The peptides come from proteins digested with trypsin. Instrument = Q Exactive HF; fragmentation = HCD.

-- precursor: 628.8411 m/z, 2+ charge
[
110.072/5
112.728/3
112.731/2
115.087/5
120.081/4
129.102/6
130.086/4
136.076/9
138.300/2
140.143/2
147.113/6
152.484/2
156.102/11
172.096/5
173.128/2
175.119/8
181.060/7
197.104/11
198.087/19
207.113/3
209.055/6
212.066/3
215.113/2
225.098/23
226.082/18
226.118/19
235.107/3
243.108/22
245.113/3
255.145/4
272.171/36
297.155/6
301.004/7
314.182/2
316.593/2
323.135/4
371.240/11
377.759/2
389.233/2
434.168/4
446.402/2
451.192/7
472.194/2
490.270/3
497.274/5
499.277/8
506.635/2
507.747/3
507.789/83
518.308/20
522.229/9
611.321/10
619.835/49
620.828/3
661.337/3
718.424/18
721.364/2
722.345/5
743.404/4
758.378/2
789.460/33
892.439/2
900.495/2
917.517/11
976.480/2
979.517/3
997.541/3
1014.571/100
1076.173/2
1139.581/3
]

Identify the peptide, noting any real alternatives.
QNPQAK[+72.0211]FVPR (fairly confident, 90%)

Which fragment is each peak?
120.081 = immonium F, 175.119 = y1, 215.113 = a2, 225.098 = b2-H2O, 226.082 = b2-NH3, 226.118 = internal-PQ, 243.108 = b2, 255.145 = y2-NH3, 272.171 = y2, 297.155 = internal-PQA, 323.135 = b3-NH3, 371.240 = y3, 451.192 = b4-NH3, 497.274 = internal-PQAK[+72.0211], 499.277 = y8-NH3 2+, 507.789 = y8 2+, 518.308 = y4, 522.229 = b5-NH3, 619.835 = precursor-H2O 2+, 718.424 = y5, 721.364 = b6-H2O, 722.345 = b6-NH3, 743.404 = internal-PQAK[+72.0211]FV, 789.460 = y6, 900.495 = y7-NH3, 917.517 = y7, 997.541 = y8-NH3, 1014.571 = y8

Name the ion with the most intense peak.
Peak at m/z 1014.571, assigned y8: the last 8 residues (PQAKFVPR), charge 1+.